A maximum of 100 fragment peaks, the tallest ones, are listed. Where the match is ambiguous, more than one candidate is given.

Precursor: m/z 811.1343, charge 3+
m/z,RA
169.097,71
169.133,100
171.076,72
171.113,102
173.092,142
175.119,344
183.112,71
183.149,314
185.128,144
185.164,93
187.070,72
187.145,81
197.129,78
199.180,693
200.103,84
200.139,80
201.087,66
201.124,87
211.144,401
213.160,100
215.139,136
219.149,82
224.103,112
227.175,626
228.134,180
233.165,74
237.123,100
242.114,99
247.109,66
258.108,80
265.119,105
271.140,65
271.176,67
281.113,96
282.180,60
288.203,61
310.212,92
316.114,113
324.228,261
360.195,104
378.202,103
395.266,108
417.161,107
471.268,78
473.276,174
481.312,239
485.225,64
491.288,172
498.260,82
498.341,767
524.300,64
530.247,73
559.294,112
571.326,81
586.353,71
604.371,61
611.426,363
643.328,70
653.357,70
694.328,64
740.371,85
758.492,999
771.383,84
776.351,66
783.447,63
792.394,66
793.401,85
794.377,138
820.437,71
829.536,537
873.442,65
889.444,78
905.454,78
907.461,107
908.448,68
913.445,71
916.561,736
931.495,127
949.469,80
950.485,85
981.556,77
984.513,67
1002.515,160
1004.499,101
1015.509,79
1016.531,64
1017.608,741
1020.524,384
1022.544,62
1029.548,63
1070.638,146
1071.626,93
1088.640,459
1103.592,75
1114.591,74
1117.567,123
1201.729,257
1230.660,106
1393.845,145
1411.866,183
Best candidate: IIYTLTDEAPLLATSAFLPIIR - almost certain
Modified residues: none; Precursor error: +1.5 ppm; Intensity explained: 71%; Backbone bonds with an ion: 16 of 21; Protein match: Isocitrate dehydrogenase [NADP] (icdA, Q1LGX5); Residues: 8-29; Species: Cupriavidus metallidurans; Measured neutral mass: 2430.381 Da; Cleavage: one end was not made by the enzyme; Order not shown by the fragments: Y3-T4, T6-D7, E8-A9, P19-I20
Identified fragments:
169.097: int AP
173.092: int AT
175.119: y1
183.149: int PL-CO
185.128: int LA
187.145: int TL-CO
197.129: int TL-H2O
199.180: a2
201.087: int EA
211.144: int PL
215.139: int TL
227.175: b2
237.123: int YT-CO
247.109: int YT-H2O
265.119: int YT
271.176: y2-NH3
282.180: int APL
288.203: y2
316.114: int DEA
324.228: int PLL
378.202: int IYT
395.266: int APLL
417.161: int TDEA
473.276: b4-H2O
481.312: y4-NH3
491.288: b4
498.341: y4
586.353: b5-H2O
604.371: b5
611.426: y5
758.492: y6
820.437: b7
829.536: y7
916.561: y8
1002.515: b9-H2O
1017.608: y9
1020.524: b9
1070.638: y10-H2O
1071.626: y10-NH3
1088.640: y10
1117.567: b10
1201.729: y11
1230.660: b11
1393.845: y13-H2O
1411.866: y13

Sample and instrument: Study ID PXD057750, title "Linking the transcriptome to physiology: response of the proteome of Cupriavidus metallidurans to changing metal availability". The origin of the sample is Cupriavidus metallidurans CH34. The protease used was trypsin. Acquired on Orbitrap Exploris 480 with HCD.